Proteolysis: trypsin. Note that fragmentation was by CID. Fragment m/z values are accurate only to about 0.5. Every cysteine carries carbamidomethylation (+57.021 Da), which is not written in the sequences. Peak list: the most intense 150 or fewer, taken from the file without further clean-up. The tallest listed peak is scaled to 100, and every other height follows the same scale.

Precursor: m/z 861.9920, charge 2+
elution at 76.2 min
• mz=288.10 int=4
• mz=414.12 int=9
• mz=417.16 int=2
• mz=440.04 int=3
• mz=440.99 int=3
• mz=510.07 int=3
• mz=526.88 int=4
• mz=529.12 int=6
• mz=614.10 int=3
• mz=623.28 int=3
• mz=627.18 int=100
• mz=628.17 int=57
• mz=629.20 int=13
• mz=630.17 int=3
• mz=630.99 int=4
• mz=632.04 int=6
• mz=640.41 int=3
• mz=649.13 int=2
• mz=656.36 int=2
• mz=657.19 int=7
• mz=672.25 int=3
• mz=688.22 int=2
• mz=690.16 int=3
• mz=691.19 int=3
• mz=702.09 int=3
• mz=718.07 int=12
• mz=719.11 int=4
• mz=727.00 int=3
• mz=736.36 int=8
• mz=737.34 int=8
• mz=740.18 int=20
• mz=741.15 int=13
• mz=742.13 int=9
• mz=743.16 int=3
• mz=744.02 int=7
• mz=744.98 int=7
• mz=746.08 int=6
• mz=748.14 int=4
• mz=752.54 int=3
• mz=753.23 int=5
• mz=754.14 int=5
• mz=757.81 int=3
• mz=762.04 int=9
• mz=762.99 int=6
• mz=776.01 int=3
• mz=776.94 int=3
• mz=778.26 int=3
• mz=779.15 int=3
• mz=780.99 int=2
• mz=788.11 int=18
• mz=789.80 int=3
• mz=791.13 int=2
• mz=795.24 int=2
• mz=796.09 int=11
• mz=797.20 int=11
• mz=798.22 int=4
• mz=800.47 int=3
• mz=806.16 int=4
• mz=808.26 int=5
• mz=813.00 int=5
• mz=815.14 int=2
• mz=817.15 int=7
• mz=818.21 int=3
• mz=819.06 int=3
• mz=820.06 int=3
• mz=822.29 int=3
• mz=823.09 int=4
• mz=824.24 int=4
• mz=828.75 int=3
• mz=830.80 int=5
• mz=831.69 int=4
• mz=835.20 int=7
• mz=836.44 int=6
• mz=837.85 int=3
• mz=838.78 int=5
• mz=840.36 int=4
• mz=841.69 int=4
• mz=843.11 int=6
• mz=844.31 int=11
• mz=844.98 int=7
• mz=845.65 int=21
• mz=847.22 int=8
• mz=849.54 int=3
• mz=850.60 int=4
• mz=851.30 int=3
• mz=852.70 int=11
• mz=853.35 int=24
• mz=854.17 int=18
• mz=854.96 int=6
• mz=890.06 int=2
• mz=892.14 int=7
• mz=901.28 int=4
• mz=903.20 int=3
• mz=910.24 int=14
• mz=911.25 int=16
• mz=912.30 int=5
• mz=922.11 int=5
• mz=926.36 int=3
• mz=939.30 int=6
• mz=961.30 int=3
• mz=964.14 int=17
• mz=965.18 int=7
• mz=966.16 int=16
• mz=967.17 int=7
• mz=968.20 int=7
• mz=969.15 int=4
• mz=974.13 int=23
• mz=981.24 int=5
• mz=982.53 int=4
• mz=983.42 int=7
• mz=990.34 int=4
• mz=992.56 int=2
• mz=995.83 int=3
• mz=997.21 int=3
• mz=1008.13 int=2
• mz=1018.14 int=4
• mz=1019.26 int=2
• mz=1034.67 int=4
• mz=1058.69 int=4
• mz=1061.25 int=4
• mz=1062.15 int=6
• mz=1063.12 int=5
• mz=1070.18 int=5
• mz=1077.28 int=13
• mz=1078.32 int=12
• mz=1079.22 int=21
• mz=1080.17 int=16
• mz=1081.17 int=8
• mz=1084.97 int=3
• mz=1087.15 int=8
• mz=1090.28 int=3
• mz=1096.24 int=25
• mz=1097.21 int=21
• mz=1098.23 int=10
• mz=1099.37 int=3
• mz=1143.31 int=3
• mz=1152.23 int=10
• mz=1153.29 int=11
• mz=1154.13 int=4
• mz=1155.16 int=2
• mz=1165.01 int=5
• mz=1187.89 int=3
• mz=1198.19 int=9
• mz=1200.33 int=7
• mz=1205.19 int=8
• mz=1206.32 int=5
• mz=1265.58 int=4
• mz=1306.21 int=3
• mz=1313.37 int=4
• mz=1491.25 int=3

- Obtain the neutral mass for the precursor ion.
  The calculation (m/z − 1.00728) × 2 returns 1721.969 Da.

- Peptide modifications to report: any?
  The answer is no.

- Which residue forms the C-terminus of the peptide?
  Residue: arginine (R).

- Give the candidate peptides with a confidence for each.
  QTLDLGNAGLIPLEIR - 0.99

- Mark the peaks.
  y2 = 288.10; y3 = 417.16; b4-H2O = 440.04; b4-NH3 = 440.99; y5 = 627.18; y6 = 740.18; b8-H2O = 795.24; b8-NH3 = 796.09; parent-H2O++ = 852.70; y7 = 853.35; y8 = 910.24; b10-NH3 = 966.16; b10-NH3 iso1 = 967.17; b10 = 983.42; b11-NH3 = 1079.22; b11-NH3 iso1 = 1080.17; b11 = 1096.24; b11 iso1 = 1097.21; y11 = 1152.23; y12 = 1265.58

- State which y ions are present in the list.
  y2, y3, y5, y6, y7, y8, y11 and y12.

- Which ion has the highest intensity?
  m/z 627.18, ion y5, the last 5 residues (PLEIR), charge 1+.